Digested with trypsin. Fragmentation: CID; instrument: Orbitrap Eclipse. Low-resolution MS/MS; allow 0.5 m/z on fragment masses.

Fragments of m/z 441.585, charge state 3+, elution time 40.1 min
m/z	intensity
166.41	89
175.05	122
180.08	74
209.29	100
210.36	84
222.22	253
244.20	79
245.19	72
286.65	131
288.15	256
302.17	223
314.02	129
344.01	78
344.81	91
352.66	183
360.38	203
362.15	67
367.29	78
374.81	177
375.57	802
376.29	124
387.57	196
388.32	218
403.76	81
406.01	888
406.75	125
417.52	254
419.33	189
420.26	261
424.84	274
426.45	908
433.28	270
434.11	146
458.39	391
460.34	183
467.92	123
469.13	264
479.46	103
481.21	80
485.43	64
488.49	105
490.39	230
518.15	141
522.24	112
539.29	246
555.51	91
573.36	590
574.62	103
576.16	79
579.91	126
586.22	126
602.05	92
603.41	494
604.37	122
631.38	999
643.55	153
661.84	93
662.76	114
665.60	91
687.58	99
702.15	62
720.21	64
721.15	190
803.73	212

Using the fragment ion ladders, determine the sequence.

Neutral mass 1321.733 Da (precursor m/z 441.585, 3+).

y series, read from the C-terminus, starting from water plus a proton (19.018):
y1 175.05: +156.03 = R
y2 288.15: +113.10 = L/I
y4 458.39: +170.24 = a mass that would fit A + V, or G + L/I
y5 573.36: +114.97 = D
Intact peptide (MH+) less the final y ion: 749.38 = an open gap

Reading the b ions from the N-terminus, with a proton (1.007) as the start:
b1 362.15: +361.14 = G with the terminal +304.21
b2 490.39: +128.24 = Q
b3 603.41: +113.02 = L/I

From b 603.41, y 573.36 and the neutral mass: 146.98 = possibly F, or M(+15.99)

From these steps alone: [TMTpro]-GQL<146.98>D<170.24>LR. L = Leu or Ile.

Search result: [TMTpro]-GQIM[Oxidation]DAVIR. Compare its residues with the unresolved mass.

146.98: M[Oxidation], 147.035 by calculation
170.24: AV, 170.106 by calculation
The peptide's calculated mass is 1321.735 Da.

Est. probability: 0.99
What each peak is: 175.05: y1, 288.15: y2, 362.15: b1, 375.57: b4^2+, 417.52: y7^2+, 433.28: b5^2+, 458.39: y4, 481.21: y8^2+, 490.39: b2, 573.36: y5, 603.41: b3, 604.37: b3 13C